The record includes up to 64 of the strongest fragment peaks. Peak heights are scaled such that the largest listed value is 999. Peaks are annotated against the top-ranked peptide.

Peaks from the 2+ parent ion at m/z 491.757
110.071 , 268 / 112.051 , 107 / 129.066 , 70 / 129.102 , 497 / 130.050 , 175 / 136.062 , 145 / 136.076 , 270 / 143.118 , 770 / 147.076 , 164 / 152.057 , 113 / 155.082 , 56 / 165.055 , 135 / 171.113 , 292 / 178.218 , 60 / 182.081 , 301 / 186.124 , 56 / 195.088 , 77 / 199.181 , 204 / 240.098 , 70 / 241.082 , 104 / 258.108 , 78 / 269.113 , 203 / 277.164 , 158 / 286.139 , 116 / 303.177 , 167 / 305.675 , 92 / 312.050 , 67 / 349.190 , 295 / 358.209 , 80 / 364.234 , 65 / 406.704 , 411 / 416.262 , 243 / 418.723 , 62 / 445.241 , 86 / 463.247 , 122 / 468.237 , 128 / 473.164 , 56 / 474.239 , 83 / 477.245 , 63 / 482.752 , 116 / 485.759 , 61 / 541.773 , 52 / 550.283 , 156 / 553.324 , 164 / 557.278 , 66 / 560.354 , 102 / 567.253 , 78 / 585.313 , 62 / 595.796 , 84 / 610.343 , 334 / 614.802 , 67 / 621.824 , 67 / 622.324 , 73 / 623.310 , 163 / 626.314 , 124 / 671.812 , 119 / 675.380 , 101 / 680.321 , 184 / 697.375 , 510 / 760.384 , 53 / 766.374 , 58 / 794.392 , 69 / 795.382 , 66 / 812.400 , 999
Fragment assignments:
| m/z | ion |
|---|---|
| 147.076 | y2 |
| 303.177 | y3 |
| 416.262 | y4 |
| 553.324 | y5 |
| 277.164 | y5²⁺ |
| 610.343 | y6 |
| 305.675 | y6²⁺ |
| 697.375 | y7 |
| 349.190 | y7²⁺ |
| 812.400 | y8 |
| 406.704 | y8²⁺ |
| 463.247 | y9²⁺ |
| 171.113 | b2 |
| 286.139 | b3 |
| 567.253 | b6 |
| 418.723 | b8²⁺ |
| 129.066 | y2-H2O |
| 794.392 | y8-H2O |
| 795.382 | y8-NH3 |
| 143.118 | a2 |
| 482.752 | parent-H2O²⁺ |
| 195.088 | int GH |
| 110.071 | imm. H |
Peptide candidates: {"GLDSGHIRGA": "99%"}
PTMs: none
Elemental formula: C40H67N15O14
Explained intensity: 54%
Bonds covered: 8 of 9
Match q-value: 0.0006
Species: Homo sapiens
Observed mass: 981.499 Da

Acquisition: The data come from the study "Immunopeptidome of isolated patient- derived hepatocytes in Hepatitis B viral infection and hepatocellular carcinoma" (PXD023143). The analysed material came from Homo sapiens. The analysis was done without digesting the sample with a protease. The fragmentation method was HCD, and the measurements were made on Orbitrap Fusion Lumos.